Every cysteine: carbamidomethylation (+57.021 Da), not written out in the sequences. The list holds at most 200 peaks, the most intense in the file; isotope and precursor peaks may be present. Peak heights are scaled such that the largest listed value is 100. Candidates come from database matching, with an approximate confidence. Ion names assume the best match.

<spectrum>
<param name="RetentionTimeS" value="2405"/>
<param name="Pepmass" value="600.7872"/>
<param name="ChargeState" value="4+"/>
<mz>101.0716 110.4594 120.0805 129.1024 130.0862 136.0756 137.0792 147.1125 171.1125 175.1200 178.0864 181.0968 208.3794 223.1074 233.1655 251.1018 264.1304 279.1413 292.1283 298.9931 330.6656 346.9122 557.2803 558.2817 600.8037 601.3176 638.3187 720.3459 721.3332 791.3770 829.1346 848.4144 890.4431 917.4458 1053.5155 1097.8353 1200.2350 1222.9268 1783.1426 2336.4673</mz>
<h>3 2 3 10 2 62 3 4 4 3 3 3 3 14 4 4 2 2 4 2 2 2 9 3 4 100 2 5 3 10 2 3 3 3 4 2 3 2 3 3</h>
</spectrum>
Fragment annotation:
ion	m/z
y1	175.12
y5	557.28
y5++	279.14
y6	720.35
y7	791.38
y8	890.44
y9	1053.52
y15++	848.41
b2	251.10
a2	223.11
internal-VA	171.11
internal-YQ	292.13
imm. Q	101.07
imm. Y	136.08
imm. Y 13C	137.08
y5 13C	558.28
Best candidate: YSYQYTVANKEYVAYSHTGR
Assignment confidence: high, 90%
Other possibilities: none found
Formula: C109H154N28O34
Precursor error: +0.6 ppm
Explained intensity: 44%
Backbone bonds with an ion: 8 of 19
Protein: Endoplasmic reticulum-Golgi intermediate compartment protein 1 (ERGIC1, Q969X5)

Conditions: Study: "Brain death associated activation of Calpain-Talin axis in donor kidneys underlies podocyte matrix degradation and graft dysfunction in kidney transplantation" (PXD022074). The sample was prepared from Homo sapiens. Recorded for this sample: run type: fraction series; material: kidney cortex biopsy, pooled; fraction: gel slice 17. The proteins were cleaved with trypsin. Instrument for these spectra: Q Exactive HF.